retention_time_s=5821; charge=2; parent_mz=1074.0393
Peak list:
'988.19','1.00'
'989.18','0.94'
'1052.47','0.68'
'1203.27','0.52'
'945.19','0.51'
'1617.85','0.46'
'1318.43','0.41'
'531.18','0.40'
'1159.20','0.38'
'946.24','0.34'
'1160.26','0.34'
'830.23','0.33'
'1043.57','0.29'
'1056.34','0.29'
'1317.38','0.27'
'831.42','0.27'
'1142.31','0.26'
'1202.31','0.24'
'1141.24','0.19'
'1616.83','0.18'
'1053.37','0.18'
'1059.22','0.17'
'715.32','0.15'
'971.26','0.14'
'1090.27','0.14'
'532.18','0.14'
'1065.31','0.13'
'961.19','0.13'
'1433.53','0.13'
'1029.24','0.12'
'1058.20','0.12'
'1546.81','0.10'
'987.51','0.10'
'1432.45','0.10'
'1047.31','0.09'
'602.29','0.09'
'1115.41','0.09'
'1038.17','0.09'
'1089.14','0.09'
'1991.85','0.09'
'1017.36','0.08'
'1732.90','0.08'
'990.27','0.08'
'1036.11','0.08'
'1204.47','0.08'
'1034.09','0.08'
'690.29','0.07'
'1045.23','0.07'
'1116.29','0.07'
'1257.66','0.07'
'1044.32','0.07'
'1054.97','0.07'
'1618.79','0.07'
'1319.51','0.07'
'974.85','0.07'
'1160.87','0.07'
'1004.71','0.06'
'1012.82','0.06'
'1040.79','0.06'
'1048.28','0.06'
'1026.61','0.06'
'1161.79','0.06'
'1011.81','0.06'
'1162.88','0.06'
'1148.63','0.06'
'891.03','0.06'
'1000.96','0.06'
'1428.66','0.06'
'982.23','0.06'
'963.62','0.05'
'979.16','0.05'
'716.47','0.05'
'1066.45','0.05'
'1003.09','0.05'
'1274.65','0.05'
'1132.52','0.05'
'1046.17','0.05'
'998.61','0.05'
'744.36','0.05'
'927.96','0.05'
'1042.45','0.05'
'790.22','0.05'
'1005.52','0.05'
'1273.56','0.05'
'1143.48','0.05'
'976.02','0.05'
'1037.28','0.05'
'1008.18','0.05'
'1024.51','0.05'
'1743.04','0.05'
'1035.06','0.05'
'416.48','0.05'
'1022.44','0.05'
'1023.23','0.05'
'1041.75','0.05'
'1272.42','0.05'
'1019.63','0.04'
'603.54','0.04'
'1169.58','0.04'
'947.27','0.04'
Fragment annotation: 988.19 y10, 1089.14 y11, 1202.31 y12, 1317.38 y13, 1432.45 y14, 1616.83 y16, 531.18 b3, 602.29 b4, 715.32 b5, 830.23 b6, 945.19 b7, 1058.20 b8, 1159.20 b9, 971.26 y10-NH3, 1141.24 b9-H2O, 532.18 b3+i, 716.47 b5+i, 946.24 b7+i, 1160.26 b9+i
Top hit: [+229.1629]-SVDALDDLTPPSTAESGSR
Confidence in the match: 99%
PTMs: a TMT 6/10/11-plex tag on the N-terminus; Theoretical neutral mass: 2146.0593 Da; Bonds covered: 7 of 18; Organism: Homo sapiens; Observed mass: 2146.064 Da; Order not shown by the fragments: S1-D3, P10-R19

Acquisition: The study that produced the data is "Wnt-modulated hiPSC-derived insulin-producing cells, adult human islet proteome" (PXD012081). Taxon: Homo sapiens. Experimental condition: run type: fraction series; material: hiPSC-derived pancreatic endocrine cells and adult pancreatic islets (mixed in TMT pool); extract: basic pH reversed-phase peptide fraction. The protein sample was treated with trypsin for digestion. Mass spectrometer Orbitrap Fusion, fragmentation CID. Fragment m/z values are accurate only to about 0.5.